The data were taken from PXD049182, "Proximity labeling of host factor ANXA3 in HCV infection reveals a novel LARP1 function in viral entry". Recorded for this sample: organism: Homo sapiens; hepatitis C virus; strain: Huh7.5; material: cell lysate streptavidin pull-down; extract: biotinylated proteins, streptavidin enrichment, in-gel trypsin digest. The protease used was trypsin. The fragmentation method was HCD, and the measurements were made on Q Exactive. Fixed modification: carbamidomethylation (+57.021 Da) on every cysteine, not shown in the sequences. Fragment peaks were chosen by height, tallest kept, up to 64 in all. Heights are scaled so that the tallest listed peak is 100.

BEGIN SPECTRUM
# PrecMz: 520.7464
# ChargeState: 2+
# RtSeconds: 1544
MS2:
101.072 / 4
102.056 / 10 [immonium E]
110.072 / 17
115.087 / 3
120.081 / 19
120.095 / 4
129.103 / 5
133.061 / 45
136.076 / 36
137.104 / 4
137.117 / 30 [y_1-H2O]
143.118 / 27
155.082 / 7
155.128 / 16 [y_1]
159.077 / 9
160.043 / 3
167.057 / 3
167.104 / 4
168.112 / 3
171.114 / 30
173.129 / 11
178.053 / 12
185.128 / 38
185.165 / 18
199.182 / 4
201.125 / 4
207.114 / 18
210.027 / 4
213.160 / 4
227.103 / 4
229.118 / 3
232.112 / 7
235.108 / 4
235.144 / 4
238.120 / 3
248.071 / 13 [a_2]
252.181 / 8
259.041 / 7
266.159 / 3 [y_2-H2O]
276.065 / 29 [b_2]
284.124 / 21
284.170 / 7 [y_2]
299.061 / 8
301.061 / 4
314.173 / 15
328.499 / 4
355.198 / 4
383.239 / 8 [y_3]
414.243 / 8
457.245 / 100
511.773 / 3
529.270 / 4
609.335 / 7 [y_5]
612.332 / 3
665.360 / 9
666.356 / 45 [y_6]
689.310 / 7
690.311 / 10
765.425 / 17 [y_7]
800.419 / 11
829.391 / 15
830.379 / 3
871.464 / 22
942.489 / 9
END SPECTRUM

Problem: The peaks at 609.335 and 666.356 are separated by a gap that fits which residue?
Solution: Gap 57.021: glycine (G), residue mass 57.021.

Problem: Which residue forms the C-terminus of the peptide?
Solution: Lysine, written K.

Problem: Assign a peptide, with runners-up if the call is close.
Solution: DCVGPEVEK[Label:13C(6)15N(2)]
Confidence: 99%

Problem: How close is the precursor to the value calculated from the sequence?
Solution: The calculated m/z comes out at 520.7441, for an error of +4.5 ppm.

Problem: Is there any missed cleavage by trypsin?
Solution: No missed sites.

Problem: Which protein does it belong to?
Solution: Phosphoglycerate kinase 1 (PGK1, P00558, Homo sapiens), residues 98 to 106.